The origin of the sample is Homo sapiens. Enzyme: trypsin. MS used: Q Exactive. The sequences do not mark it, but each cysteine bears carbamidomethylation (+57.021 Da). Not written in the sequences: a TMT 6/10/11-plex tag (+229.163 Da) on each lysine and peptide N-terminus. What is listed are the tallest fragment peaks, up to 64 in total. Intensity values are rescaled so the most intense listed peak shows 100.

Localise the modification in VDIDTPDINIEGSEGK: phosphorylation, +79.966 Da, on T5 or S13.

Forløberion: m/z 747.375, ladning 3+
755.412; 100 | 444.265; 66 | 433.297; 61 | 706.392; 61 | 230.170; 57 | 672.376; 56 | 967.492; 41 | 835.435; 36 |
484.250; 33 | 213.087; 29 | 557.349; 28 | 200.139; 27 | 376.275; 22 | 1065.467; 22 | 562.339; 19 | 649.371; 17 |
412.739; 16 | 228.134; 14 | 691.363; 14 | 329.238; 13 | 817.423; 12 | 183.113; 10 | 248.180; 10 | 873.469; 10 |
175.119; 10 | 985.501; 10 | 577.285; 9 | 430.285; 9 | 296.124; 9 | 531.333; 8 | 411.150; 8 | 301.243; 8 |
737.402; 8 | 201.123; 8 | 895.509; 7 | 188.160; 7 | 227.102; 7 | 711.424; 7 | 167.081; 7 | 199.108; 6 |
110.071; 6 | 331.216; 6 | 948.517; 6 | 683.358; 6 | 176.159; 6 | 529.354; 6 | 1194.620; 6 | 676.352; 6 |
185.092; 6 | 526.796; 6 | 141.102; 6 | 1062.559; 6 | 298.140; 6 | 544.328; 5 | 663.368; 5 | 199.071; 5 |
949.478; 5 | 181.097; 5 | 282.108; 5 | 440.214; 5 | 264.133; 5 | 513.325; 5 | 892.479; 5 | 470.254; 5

Checked against y5 at 706.392, y6 at 835.435 and b7 at 1065.467: T5 fits, no fit for S13. Site = T5; peptide = VDIDT[Phospho]PDINIEGSEGK.

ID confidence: high, 99%
Peak assignments: internal-PD-28 (185.09) | internal-IN-28 (200.14) | internal-PD (213.09) | internal-IN (228.13) | tag ion (230.17) | a1 (301.24) | b1 (329.24) | y1 (376.28) | y2 (433.30) | internal-PDIN (440.21) | b2 (444.27) | a3 (529.35) | y3-18 (544.33) | b3 (557.35) | y3 (562.34) | y4 (649.37) | b4 (672.38) | y5 (706.39) | b5-98 (755.41) | y6-18 (817.42) | y6 (835.44) | y7 (948.52) | b7-98 (967.49) | y8 (1062.56) | b7 (1065.47) | b9-98 (1194.62)